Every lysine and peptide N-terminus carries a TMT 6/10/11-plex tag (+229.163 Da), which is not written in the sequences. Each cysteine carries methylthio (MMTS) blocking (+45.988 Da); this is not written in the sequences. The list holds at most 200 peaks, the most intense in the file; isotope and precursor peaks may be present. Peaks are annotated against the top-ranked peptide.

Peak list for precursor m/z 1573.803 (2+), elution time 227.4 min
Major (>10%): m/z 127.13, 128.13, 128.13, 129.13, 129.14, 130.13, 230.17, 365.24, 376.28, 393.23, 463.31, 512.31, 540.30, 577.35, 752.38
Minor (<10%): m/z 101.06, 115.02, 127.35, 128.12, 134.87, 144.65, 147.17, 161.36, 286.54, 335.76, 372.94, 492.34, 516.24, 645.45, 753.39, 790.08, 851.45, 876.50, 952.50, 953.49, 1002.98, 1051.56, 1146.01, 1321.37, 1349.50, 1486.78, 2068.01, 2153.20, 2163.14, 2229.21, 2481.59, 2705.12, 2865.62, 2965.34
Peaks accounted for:
y1: 376.28
y2: 463.31
y3: 577.35
y6: 876.50
b1: 393.23
b2: 540.30
b4: 752.38
b5: 851.45
b6: 952.50
b7: 1051.56
a1: 365.24
a2: 512.31
VTWE internal: 516.24
tag ion: 230.17
reporter: 127.13
reporter: 128.12
reporter: 128.13
reporter: 128.13
reporter: 129.13
reporter: 129.14
reporter: 130.13
b4 M+1: 753.39
b6 M+1: 953.49
Hits:
* YFPDVTVTWEVDGTTQTTGIENSK | 90%
Elemental formula: C135[13C]8H218N30[15N]2O47
Calculated mass: 3145.5861 Da
Bonds covered: 10 of 23
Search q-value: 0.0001
Neutral mass: 3145.591 Da

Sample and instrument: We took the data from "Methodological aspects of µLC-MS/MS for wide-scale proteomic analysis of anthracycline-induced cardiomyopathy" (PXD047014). The origin of the sample is Oryctolagus cuniculus. LV myocardium lysed in SDC/urea, TCEP/MMTS, acetone precipitation, Lys-C/trypsin digestion, TMT 10-plex labelling and pooling, high-pH reversed-phase fractionation, microflow (HALO C18, 1 mm) or nanoflow LC on Q Exactive Plus, positive mode MS2. Sample details: strain: New Zealand White; material: left ventricular myocardium; tmt channels: daunorubicin-treated and saline control, 3 animals each. Peptides were produced with trypsin as the protease. Fragmentation = HCD.